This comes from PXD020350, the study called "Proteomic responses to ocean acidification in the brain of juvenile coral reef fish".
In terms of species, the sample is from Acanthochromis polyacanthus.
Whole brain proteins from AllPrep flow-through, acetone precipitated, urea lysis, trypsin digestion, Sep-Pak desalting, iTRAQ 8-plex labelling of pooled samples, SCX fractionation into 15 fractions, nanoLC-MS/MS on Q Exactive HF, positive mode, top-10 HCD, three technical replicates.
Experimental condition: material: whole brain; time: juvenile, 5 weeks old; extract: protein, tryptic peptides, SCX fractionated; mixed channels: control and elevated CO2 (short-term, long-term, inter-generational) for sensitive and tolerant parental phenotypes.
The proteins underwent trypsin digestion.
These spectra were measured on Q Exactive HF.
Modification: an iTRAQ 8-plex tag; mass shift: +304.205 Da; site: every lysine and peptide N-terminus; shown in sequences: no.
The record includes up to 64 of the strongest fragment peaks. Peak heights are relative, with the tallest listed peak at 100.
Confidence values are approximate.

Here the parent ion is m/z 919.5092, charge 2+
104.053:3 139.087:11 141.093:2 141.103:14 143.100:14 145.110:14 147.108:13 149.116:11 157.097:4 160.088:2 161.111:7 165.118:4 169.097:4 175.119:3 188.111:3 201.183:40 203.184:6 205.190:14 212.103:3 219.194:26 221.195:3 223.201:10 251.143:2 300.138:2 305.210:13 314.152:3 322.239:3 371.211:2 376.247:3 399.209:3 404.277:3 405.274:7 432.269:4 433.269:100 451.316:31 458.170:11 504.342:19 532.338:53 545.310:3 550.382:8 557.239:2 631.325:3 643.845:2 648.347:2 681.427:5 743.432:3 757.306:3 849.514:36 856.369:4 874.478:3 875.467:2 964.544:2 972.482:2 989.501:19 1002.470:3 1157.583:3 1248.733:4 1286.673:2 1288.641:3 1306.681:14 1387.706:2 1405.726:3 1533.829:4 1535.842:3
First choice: QVPNMDPAMVK (confidence 0.99)
Precursor error: -0.7 ppm; Intensity explained: 60%; Bond coverage: 8 of 10; Protein's organism: Acanthochromis polyacanthus; Order not shown by the fragments: P3-N4, P7-A8
Fragment ions:
y1: 451.316
y2: 550.382
y3: 681.427
y5: 849.514
y6: 964.544
y9: 1306.681
y10: 1405.726
b1: 433.269
b2: 532.338
b4: 743.432
b5: 874.478
b6: 989.501
b8: 1157.583
b9: 1288.641
b10: 1387.706
b6-NH3: 972.482
a1: 405.274
a2: 504.342
internal PA-CO: 141.103
internal PA: 169.097
internal PN: 212.103
internal PAM: 300.138
internal PNMD: 458.170
immonium M: 104.053
cleaved tag: 305.210